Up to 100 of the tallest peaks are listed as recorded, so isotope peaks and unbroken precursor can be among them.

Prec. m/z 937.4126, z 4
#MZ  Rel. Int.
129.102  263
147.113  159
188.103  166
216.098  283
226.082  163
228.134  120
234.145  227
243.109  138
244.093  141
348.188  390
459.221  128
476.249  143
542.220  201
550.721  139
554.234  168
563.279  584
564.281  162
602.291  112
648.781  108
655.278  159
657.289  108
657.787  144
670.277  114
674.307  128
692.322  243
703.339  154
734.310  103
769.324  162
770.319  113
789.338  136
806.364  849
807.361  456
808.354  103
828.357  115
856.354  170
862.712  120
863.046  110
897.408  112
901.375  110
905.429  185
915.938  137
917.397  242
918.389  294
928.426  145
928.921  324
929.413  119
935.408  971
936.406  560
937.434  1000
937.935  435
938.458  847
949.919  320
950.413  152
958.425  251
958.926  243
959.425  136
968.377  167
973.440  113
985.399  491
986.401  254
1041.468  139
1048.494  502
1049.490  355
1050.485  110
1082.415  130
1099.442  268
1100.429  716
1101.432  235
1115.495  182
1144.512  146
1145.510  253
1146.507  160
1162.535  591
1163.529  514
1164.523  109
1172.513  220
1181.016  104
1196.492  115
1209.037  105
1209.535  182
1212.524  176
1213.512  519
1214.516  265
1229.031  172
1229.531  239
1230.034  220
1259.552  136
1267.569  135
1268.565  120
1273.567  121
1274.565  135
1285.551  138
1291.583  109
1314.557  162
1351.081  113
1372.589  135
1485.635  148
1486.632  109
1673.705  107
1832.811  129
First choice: NTSNHTNSEN[Deamidated]LTGNSTKNPSENNQNLENESQNSK [high] or NTSNHTNSENLTGN[Deamidated]STKNPSENNQNLENESQNSK [very low]
These differ only in where the modification sits.
Modified residues: deamidation on N10; Chemical formula: C145H232N50O67; Error: -1.9 ppm; Backbone bonds with an ion: 24 of 33; Measured neutral mass: 3745.621 Da
Annotated peaks for the first candidate:
147.113: y1
234.145: y2
348.188: y3
476.249: y4
563.279: y5
692.322: y6
806.364: y7
935.408: y8
1048.494: y9
1162.535: y10
973.440: y17++
1267.569: y23++
216.098: b2
554.234: b5
655.278: b6
769.324: b7
856.354: b8
985.399: b9
1100.429: b10
550.721: b10++
1213.512: b11
1314.557: b12
657.787: b12++
1485.635: b14
1673.705: b16
958.425: b18++
1229.031: b23++
129.102: y1-H2O
459.221: y4-NH3
674.307: y6-H2O
789.338: y7-NH3
917.397: y8-H2O
918.389: y8-NH3
1145.510: y10-NH3
1273.567: y11-NH3
968.377: b9-NH3
1082.415: b10-H2O
1196.492: b11-NH3
648.781: b12-H2O++
734.310: b14-H2O++
828.357: b16-H2O++
949.919: b18-NH3++
1041.468: b20-H2O++
188.103: a2
226.082: EN-H2O internal
228.134: NL internal
243.109: NQ internal
244.093: EN internal
542.220: PSENN internal
670.277: PSENNQ internal
564.281: y5 M+1
770.319: b7 M+1
807.361: y7 M+1
808.354: y7 M+2
936.406: y8 M+1
950.413: b18-NH3++ M+1
958.926: b18++ M+1
959.425: b18++ M+2
986.401: b9 M+1
1049.490: y9 M+1
1050.485: y9 M+2
1101.432: b10 M+1
1146.507: y10-NH3 M+1
1163.529: y10 M+1
1164.523: y10 M+2
1214.516: b11 M+1
1229.531: b23++ M+1
1230.034: b23++ M+2
1274.565: y11-NH3 M+1
1486.632: b14 M+1

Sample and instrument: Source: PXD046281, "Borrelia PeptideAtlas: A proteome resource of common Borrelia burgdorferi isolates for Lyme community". The sample was sourced from Borreliella burgdorferi. Recorded for this sample: run type: fraction series; strain: B31-5A4; extract: total proteome, high pH reversed-phase fractionation; fraction: fraction 6.